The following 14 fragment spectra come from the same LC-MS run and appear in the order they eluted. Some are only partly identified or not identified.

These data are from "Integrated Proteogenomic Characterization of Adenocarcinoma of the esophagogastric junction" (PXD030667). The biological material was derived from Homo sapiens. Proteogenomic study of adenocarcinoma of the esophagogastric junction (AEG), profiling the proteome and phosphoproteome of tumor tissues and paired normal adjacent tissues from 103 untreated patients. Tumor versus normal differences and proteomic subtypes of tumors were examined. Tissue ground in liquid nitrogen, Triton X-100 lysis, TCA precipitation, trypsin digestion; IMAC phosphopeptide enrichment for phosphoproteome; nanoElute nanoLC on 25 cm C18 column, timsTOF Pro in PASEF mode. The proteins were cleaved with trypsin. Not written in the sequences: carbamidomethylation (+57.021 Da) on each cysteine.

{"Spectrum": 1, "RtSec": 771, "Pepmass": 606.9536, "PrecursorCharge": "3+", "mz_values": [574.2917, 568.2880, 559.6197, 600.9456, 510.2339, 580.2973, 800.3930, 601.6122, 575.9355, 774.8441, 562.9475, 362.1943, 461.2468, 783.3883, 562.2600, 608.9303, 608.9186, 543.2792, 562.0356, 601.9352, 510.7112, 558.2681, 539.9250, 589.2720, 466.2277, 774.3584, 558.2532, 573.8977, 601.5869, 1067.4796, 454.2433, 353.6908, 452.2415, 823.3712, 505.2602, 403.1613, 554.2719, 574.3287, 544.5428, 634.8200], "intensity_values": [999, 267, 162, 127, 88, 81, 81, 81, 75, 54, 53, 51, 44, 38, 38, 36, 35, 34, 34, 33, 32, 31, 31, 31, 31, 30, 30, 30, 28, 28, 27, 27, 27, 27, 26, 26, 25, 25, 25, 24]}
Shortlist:
1) RPAEATSSPTS(ph)PERPR (80%)
2) RPAEATSSPT(ph)SPERPR (5%)
Annotation under the best match: 574.2917 -> precursor-H3PO4+++, 600.9456 -> precursor-H2O+++, 510.2339 -> y8++, 800.3930 -> b8, 774.8441 -> y14-NH3++, 362.1943 -> y6-H3PO4++, 461.2468 -> y8-H3PO4++, 774.3584 -> b14++, 454.2433 -> b4, 823.3712 -> y15-NH3++

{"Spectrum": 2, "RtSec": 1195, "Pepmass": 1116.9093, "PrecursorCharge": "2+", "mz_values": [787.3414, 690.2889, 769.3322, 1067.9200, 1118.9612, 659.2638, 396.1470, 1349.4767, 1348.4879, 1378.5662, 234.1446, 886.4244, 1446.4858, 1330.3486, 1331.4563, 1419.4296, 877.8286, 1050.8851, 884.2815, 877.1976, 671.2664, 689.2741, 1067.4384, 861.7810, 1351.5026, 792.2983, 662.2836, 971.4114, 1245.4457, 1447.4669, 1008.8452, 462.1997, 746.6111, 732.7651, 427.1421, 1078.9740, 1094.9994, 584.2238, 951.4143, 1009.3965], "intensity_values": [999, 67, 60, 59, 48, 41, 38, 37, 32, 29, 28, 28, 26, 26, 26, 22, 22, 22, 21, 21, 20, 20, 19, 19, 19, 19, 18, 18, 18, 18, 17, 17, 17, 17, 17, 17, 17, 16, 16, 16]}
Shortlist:
1) GSSEQAES(ph)DNM(ox)DVPPEDDSK (85%)
Monoisotopic mass: 2231.8049 Da
Explained intensity: 67%
Order taken from the database: G1-E7, S8-D12, P15-D18, S19-K20
Annotation: 787.3414 -> y7, 690.2889 -> y6, 769.3322 -> y7-H2O, 1067.9200 -> precursor-H3PO4++, 1348.4879 -> b13-H3PO4, 234.1446 -> y2, 886.4244 -> y8, 1446.4858 -> b13, 671.2664 -> b7-H2O, 689.2741 -> b7

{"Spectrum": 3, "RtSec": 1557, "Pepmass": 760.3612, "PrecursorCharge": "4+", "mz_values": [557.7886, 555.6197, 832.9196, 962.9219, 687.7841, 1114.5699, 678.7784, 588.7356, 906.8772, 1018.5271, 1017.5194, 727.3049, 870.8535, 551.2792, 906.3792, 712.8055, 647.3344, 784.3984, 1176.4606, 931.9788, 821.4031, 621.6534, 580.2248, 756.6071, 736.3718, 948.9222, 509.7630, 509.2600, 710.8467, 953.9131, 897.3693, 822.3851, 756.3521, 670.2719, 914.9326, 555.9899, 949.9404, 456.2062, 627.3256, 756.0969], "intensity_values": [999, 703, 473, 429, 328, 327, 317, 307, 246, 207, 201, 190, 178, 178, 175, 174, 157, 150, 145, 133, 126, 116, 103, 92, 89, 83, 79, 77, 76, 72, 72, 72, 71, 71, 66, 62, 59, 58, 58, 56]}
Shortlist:
1) NSQKHS(ph)PTSEPTPPGDALPPVSSPHTHR (70%)
2) NS(ph)QKHSPTSEPTPPGDALPPVSSPHTHR (15%)
Annotation under the best match: 557.7886 -> y10++, 555.6197 -> y16+++, 832.9196 -> y16++, 962.9219 -> b18++, 687.7841 -> b12++, 1114.5699 -> y10, 678.7784 -> b12-H2O++, 588.7356 -> b10++, 906.8772 -> b17++ 13C, 1018.5271 -> y9 13C, 1017.5194 -> y9, 727.3049 -> b13-H2O++, 870.8535 -> b16++, 551.2792 -> PPGDAL internal, 906.3792 -> b17++, 647.3344 -> y5, 784.3984 -> y15++, 1176.4606 -> b10, 931.9788 -> y18++, 821.4031 -> y7, 621.6534 -> y18+++, 580.2248 -> b10-NH3++, 756.6071 -> precursor-NH3++++ 13C2, 509.7630 -> y9++ 13C, 509.2600 -> y9++, 953.9131 -> b18-H2O++, 897.3693 -> b17-H2O++, 756.3521 -> precursor-NH3++++ 13C, 756.0969 -> precursor-NH3++++

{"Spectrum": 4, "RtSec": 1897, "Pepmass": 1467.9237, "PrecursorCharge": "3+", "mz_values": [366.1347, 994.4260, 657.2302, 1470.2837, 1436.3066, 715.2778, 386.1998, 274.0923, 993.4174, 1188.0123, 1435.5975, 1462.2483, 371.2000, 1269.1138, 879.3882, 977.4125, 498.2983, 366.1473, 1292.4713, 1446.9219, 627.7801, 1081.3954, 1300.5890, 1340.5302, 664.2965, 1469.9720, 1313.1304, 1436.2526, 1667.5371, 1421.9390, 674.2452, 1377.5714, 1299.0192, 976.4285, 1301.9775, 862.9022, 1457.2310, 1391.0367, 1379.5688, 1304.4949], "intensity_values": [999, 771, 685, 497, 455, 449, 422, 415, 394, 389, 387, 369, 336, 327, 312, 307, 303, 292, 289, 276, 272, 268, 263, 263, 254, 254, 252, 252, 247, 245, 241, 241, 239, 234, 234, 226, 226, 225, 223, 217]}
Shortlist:
1) QSGLYDSQNPPTVNNCAQDRESPDGSYTEEQSQES(ph)EM(ox)K (40%)
2) QSGLYDSQNPPTVNNCAQDRESPDGSYTEEQS(ph)QESEM(ox)K (15%)
Annotation under the best match: 386.1998 -> b4, 993.4174 -> b9, 1188.0123 -> b21++, 1462.2483 -> precursor-NH3+++, 879.3882 -> b8, 664.2965 -> b6

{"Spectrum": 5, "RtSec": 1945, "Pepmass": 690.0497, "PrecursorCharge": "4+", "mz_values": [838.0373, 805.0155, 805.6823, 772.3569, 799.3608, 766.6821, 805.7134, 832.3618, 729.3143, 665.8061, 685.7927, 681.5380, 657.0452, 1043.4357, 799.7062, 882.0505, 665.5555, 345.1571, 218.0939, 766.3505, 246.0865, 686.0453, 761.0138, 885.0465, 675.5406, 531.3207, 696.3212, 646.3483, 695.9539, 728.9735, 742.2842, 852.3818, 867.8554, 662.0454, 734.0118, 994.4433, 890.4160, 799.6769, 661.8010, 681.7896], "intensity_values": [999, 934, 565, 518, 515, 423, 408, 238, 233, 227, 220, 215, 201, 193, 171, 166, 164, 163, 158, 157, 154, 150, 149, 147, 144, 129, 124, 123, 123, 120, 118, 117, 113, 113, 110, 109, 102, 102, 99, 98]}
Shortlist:
1) NMVDLVNTHHLHSS(ph)SDDEDDRLK (30%)
2) NMVDLVNTHHLHSSS(ph)DDEDDRLK (30%)
3) NMVDLVNTHHLHS(ph)SSDDEDDRLK (30%)
Annotation under the best match: 838.0373 -> y21+++, 805.0155 -> y20+++, 729.3143 -> y18+++ 13C, 665.8061 -> precursor-H3PO4++++ 13C, 685.7927 -> precursor-NH3++++, 1043.4357 -> y17++, 665.5555 -> precursor-H3PO4++++, 345.1571 -> b3, 218.0939 -> a2, 246.0865 -> b2, 686.0453 -> precursor-NH3++++ 13C, 531.3207 -> y4, 646.3483 -> y5, 695.9539 -> y17+++, 728.9735 -> y18+++, 742.2842 -> y12++, 994.4433 -> y17-H3PO4++, 890.4160 -> y7

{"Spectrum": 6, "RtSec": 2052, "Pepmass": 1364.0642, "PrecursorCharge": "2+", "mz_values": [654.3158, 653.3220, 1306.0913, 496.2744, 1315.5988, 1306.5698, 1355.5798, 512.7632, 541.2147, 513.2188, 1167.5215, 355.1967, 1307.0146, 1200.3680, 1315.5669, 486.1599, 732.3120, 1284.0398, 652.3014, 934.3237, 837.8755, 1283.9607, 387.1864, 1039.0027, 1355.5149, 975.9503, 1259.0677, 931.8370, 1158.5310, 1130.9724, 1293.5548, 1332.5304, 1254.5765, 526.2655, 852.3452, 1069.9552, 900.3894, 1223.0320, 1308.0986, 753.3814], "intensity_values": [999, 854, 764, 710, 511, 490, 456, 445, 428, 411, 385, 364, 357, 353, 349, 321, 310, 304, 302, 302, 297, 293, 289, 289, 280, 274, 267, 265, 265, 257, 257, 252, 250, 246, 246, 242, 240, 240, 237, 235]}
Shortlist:
1) SVCGHLENTSVGNS(ph)PNPSSAENSFR (20%)
2) S(ph)VCGHLENTSVGNSPNPSSAENSFR (10%)
3) SVCGHLENTSVGNSPNPS(ph)SAENSFR (10%)
4) SVCGHLENTSVGNSPNPSS(ph)AENSFR (5%)
Annotation under the best match: 654.3158 -> b6, 1355.5798 -> b13, 541.2147 -> b5, 1167.5215 -> b11-NH3, 652.3014 -> y5, 1355.5149 -> y12-NH3

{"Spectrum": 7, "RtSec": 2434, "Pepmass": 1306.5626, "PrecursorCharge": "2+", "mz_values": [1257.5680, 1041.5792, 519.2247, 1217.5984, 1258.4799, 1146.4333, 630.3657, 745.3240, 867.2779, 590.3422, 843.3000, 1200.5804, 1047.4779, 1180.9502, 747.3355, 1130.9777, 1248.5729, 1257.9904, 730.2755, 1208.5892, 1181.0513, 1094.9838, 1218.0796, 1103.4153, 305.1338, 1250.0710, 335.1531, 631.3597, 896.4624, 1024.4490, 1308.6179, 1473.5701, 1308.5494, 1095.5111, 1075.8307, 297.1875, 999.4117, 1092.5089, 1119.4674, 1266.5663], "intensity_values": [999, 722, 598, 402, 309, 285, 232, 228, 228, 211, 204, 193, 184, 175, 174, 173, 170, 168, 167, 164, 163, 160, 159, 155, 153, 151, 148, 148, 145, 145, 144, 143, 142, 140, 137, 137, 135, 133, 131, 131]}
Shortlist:
1) HSQPS(ph)PEPHS(ph)PTEPPAWGSSIVK (45%)
2) HS(ph)QPSPEPHS(ph)PTEPPAWGSSIVK (15%)
Annotation under the best match: 1257.5680 -> precursor-H3PO4++, 1041.5792 -> y10, 519.2247 -> b5-H3PO4, 1146.4333 -> b10-H3PO4, 745.3240 -> b7-H3PO4, 590.3422 -> y6, 843.3000 -> b7, 1473.5701 -> b13-H3PO4

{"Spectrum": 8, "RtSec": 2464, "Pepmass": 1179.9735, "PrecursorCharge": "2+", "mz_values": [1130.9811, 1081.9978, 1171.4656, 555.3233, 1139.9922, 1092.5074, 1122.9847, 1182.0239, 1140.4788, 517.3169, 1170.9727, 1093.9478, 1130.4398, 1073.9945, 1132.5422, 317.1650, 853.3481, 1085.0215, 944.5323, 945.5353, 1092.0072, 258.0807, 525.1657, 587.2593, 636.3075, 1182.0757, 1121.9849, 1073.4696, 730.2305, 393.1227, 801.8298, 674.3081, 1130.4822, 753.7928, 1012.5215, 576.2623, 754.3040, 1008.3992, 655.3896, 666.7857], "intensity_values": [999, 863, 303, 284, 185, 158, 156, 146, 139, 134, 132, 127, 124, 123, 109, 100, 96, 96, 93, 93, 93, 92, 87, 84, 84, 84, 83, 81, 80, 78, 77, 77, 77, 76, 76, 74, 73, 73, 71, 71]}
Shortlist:
1) SCYNLTNPS(ph)DSGRGSS(ph)LLDR (10%)
2) SCYNLTNPS(ph)DSGRGS(ph)SLLDR (10%)
3) SCYNLTNPSDSGRGS(ph)S(ph)LLDR (5%)
4) SCYNLTNPS(ph)DS(ph)GRGSSLLDR (5%)
Annotation under the best match: 1130.9811 -> precursor-H3PO4++, 1171.4656 -> precursor-NH3++, 1170.9727 -> precursor-H2O++, 853.3481 -> b7, 525.1657 -> b4, 393.1227 -> b3-H2O, 801.8298 -> y14-H2O++, 753.7928 -> y13++

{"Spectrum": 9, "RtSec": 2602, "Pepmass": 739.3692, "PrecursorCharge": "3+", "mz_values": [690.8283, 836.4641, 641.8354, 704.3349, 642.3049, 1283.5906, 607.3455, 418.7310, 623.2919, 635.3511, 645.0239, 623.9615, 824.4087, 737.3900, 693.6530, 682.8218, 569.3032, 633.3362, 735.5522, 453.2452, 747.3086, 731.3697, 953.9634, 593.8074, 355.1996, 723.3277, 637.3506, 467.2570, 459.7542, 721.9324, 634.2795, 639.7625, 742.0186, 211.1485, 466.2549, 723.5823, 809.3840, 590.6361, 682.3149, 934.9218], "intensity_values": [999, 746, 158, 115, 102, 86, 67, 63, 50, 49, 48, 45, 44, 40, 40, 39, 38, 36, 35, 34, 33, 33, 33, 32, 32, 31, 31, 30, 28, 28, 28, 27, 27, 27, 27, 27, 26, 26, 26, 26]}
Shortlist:
1) TQKPNPAVPPPLSSS(ph)PLYSR (65%)
2) TQKPNPAVPPPLSS(ph)SPLYSR (15%)
3) TQKPNPAVPPPLS(ph)SSPLYSR (10%)
Annotation under the best match: 690.8283 -> y12++, 836.4641 -> b8, 641.8354 -> y12-H3PO4++, 642.3049 -> y11++, 1283.5906 -> y11, 418.7310 -> b8++, 635.3511 -> y5, 824.4087 -> y15++, 737.3900 -> b7, 682.8218 -> y12-NH3++ 13C, 569.3032 -> b5, 731.3697 -> y13-H2O++, 467.2570 -> b9++, 682.3149 -> y12-NH3++

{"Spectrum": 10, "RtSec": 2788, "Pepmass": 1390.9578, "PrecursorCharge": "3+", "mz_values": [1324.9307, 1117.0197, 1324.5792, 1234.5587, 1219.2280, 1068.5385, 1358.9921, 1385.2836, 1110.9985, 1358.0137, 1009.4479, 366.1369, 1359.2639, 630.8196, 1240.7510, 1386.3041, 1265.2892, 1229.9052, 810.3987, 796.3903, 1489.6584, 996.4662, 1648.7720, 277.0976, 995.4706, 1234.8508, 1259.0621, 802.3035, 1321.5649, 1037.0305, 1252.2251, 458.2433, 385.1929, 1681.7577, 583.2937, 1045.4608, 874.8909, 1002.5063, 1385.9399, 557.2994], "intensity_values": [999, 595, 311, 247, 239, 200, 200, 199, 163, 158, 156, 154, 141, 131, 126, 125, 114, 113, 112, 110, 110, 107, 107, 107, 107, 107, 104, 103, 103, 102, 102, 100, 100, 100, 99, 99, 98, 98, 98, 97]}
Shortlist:
1) AQPSSPLEGQAEGVETTGSQEAPGGGHS(ph)PSPPDQQPIYFR (35%)
2) AQPSSPLEGQAEGVETTGSQEAPGGGHSPS(ph)PPDQQPIYFR (25%)
Annotation under the best match: 1234.5587 -> b13-H2O, 1385.2836 -> precursor-NH3+++, 630.8196 -> y10++, 810.3987 -> b8, 996.4662 -> b10 13C, 995.4706 -> b10, 874.8909 -> y14++

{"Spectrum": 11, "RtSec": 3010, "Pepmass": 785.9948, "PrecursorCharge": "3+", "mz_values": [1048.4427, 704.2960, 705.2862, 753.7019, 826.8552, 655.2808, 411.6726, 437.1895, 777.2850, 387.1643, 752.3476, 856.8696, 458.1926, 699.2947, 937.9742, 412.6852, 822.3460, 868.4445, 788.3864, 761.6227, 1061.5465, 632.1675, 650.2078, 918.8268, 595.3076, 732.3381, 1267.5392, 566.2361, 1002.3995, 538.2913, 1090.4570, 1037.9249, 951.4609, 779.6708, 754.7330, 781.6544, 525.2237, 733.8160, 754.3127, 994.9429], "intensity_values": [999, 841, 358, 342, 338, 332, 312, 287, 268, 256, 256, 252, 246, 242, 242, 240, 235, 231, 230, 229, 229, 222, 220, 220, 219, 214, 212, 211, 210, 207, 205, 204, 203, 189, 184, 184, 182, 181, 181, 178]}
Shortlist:
1) SAM(ox)DSPVPASMFAPEPSS(ph)PGAAR (50%)
2) SAM(ox)DSPVPASMFAPEPS(ph)SPGAAR (10%)
Annotation under the best match: 1048.4427 -> y10, 704.2960 -> b7, 826.8552 -> y16++, 411.6726 -> y8++, 387.1643 -> PASM internal, 699.2947 -> y13++, 822.3460 -> y8, 1090.4570 -> b11, 733.8160 -> y14-H2O++

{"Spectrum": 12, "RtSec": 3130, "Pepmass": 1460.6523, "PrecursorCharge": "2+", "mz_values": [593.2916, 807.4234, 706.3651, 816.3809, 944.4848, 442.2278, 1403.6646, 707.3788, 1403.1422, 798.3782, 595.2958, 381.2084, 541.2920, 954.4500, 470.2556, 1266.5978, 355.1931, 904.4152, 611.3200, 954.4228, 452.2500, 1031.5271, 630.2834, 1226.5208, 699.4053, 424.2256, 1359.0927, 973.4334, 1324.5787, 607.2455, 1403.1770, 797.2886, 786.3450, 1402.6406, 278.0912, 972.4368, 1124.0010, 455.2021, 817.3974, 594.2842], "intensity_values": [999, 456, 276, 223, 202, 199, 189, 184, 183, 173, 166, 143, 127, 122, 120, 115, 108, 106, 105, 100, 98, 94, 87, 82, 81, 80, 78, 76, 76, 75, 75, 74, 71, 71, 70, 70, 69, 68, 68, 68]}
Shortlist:
1) VSSPVASGMSS(ph)PSGGSTVSFSHTLPDFSK (30%)
2) VSSPVASGMSSPSGGSTVS(ph)FSHTLPDFSK (25%)
3) VSSPVASGMSSPSGGSTVSFS(ph)HTLPDFSK (10%)
4) VSSPVASGMSSPSGGS(ph)TVSFSHTLPDFSK (10%)
Annotation under the best match: 593.2916 -> y5, 807.4234 -> y7, 706.3651 -> y6, 816.3809 -> b9, 944.4848 -> y8, 798.3782 -> b9-H2O, 381.2084 -> y3, 541.2920 -> b6, 470.2556 -> b5, 355.1931 -> SPVA internal, 452.2500 -> b5-H2O, 1031.5271 -> y9, 1359.0927 -> y27-NH3++, 973.4334 -> b11-H3PO4 13C, 972.4368 -> b11-H3PO4

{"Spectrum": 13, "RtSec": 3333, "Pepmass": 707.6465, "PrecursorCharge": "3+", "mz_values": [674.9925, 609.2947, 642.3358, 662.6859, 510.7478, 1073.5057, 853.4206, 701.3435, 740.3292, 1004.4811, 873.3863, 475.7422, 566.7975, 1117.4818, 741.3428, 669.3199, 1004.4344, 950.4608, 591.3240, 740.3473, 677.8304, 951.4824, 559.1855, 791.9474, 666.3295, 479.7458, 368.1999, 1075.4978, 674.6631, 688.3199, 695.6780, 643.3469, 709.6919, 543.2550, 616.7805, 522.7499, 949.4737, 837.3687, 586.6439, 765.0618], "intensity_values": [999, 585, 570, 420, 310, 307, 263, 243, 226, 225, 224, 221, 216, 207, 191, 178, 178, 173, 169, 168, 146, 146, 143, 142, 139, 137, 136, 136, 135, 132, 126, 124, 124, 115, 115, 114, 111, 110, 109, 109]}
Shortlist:
1) LGGKPSS(ph)PSLS(ph)PLMGFGSNK (55%)
2) LGGKPS(ph)SPSLS(ph)PLMGFGSNK (25%)
Annotation under the best match: 674.9925 -> precursor-H3PO4+++, 609.2947 -> y6, 642.3358 -> b13-H3PO4++, 1073.5057 -> b11-H3PO4, 853.4206 -> y8, 1004.4811 -> b10, 873.3863 -> b9-H2O, 475.7422 -> y9++, 566.7975 -> y11-H3PO4++, 1117.4818 -> y10, 1004.4344 -> y19++, 950.4608 -> y9, 740.3473 -> y7

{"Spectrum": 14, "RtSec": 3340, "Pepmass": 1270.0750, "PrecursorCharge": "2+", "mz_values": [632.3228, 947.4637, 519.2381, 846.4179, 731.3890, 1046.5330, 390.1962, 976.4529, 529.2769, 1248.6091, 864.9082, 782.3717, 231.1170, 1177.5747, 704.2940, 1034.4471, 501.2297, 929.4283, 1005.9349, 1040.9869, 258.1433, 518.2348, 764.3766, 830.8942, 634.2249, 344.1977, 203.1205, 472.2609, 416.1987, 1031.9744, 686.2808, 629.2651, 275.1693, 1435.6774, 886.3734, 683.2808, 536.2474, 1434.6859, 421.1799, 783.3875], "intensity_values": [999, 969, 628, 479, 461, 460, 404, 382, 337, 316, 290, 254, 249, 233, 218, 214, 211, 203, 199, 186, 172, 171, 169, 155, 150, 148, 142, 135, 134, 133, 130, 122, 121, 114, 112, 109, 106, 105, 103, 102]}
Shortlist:
1) MVIQGPSS(ph)PQGEAMVTDVLEDQK (95%)
Monoisotopic mass: 2538.1383 Da
Explained intensity: 73%
Order taken from the database: M1-V2, P6-Q10, G11-E12, Q22-K23
Annotation: 632.3228 -> y5, 947.4637 -> y8, 519.2381 -> y4, 846.4179 -> y7, 731.3890 -> y6, 1046.5330 -> y9, 390.1962 -> y3, 529.2769 -> b5, 1248.6091 -> y11, 864.9082 -> y16-H3PO4++, 231.1170 -> b2, 1177.5747 -> y10, 1034.4471 -> y19++, 501.2297 -> y4-H2O, 1005.9349 -> y18++, 258.1433 -> y2-NH3, 634.2249 -> PSS(ph)PQG internal, 344.1977 -> b3, 203.1205 -> a2, 472.2609 -> b4, 275.1693 -> y2, 1435.6774 -> y13 13C, 1434.6859 -> y13